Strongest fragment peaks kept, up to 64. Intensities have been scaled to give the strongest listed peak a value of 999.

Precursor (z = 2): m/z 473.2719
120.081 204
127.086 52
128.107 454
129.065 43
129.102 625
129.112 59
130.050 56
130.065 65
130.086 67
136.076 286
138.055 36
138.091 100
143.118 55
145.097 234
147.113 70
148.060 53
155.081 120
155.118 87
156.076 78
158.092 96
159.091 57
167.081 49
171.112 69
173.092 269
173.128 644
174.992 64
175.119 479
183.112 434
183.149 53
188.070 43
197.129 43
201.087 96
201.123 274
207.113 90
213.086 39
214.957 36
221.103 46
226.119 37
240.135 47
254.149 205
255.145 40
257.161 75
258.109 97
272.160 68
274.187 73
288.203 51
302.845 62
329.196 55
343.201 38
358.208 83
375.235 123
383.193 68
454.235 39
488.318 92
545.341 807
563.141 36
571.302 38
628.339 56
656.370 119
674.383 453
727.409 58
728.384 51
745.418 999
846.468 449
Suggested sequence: VTAEGLTVR (99%)
Mods: none
Molecular formula: C40H72N12O14
Bond coverage: 8 of 8
Order not shown by the fragments: none
Annotation:
120.081 204 n/a
127.086 52 n/a
128.107 454 n/a
129.065 43 n/a
129.102 625 n/a
129.112 59 immonium R
130.050 56 n/a
130.065 65 n/a
130.086 67 n/a
136.076 286 n/a
138.055 36 n/a
138.091 100 n/a
143.118 55 internal GL-CO
145.097 234 internal TA-CO
147.113 70 n/a
148.060 53 n/a
155.081 120 internal TA-H2O
155.118 87 n/a
156.076 78 n/a
158.092 96 y1-NH3
159.091 57 n/a
167.081 49 n/a
171.112 69 internal GL
173.092 269 internal TA
173.128 644 a2
174.992 64 n/a
175.119 479 y1
183.112 434 b2-H2O
183.149 53 n/a
188.070 43 n/a
197.129 43 n/a
201.087 96 internal AE
201.123 274 b2
207.113 90 n/a
213.086 39 n/a
214.957 36 n/a
221.103 46 n/a
226.119 37 n/a
240.135 47 n/a
254.149 205 b3-H2O
255.145 40 n/a
257.161 75 y2-NH3
258.109 97 internal AEG
272.160 68 b3
274.187 73 y2
288.203 51 n/a
302.845 62 n/a
329.196 55 n/a
343.201 38 n/a
358.208 83 y3-NH3
375.235 123 y3
383.193 68 b4-H2O
454.235 39 n/a
488.318 92 y4
545.341 807 y5
563.141 36 n/a
571.302 38 b6
628.339 56 n/a
656.370 119 y6-H2O
674.383 453 y6
727.409 58 y7-H2O
728.384 51 n/a
745.418 999 y7
846.468 449 y8

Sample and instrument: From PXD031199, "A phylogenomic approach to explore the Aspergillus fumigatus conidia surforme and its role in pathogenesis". Experimental condition: material: conidial surface peptides (trypsin shaving); medium: potato dextrose agar. The digest was prepared with trypsin. Run on Q Exactive HF.